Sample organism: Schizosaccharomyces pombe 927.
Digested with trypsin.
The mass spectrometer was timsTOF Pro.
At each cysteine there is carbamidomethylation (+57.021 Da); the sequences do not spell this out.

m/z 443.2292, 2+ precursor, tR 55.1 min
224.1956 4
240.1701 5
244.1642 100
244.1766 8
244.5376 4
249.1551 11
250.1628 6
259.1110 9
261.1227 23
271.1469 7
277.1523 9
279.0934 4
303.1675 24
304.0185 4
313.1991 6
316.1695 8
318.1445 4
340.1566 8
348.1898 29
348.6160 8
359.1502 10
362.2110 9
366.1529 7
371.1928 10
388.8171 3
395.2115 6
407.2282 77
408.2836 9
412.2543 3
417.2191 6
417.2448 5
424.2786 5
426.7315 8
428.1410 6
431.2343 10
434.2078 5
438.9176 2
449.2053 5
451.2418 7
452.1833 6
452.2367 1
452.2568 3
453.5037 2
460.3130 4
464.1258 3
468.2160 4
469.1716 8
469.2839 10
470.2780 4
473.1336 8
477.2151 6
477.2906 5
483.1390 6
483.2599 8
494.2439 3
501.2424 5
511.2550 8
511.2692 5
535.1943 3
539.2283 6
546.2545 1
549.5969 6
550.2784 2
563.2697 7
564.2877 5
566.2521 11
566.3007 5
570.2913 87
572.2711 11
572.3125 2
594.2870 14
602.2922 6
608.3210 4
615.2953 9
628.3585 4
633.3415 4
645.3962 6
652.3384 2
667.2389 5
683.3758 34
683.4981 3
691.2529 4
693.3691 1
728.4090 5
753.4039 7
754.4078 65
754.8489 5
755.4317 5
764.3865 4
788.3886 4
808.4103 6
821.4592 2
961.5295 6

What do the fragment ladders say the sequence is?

A neutral mass of 884.444 Da follows from the precursor at m/z 443.2292 with charge 2+.

y ladder from the C-terminus, baseline water + proton = 19.018:
y2 244.1642: +225.1464 = a gap (could be K + P, in either order)
y3 407.2282: +163.0640 = Y
y4 570.2913: +163.0631 = Y
y5 683.3758: +113.0845 = L/I
y6 754.4078: +71.0320 = A
Subtracting the last y ion from MH+: 131.04 = M

From these steps alone: MALYY<gap 225.1464>. Read L as L or I.

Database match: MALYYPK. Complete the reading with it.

225.1464 Da is PK, whose residues add up to 225.148.
The whole peptide comes to 884.447 Da, against 884.444 measured.

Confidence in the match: 0.99
Explained peaks: 244.1642 -> y(2); 261.1227 -> internal YP; 277.1523 -> internal LY; 316.1695 -> b(3); 348.1898 -> internal ALY; 407.2282 -> y(3); 511.2550 -> internal ALYY; 570.2913 -> y(4); 683.3758 -> y(5); 754.4078 -> y(6)